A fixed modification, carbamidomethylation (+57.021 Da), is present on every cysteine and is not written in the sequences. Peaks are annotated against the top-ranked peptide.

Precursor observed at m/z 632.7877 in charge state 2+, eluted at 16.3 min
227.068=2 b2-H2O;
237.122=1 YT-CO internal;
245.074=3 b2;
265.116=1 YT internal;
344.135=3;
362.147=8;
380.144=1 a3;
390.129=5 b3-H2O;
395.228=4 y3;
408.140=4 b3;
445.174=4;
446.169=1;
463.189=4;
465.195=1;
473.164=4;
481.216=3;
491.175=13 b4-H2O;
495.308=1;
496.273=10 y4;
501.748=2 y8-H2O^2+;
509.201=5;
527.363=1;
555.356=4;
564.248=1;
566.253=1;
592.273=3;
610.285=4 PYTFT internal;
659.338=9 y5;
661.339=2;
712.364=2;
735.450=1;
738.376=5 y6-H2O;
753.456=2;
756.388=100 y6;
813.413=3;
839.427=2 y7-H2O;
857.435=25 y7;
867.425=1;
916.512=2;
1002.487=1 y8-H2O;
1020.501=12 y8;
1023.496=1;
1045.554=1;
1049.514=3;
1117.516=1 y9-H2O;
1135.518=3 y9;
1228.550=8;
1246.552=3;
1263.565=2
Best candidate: EDYTPYTFTK (very strong)
Molecular formula: C59H81N11O20
Precursor mass error: -4.0 ppm
Explained intensity: 74%
Precursor neutral mass: 1263.561 Da
Residues whose order the peaks leave open: F8-K10

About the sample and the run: Proteolytic enzyme: trypsin. The spectra were recorded on timsTOF Pro.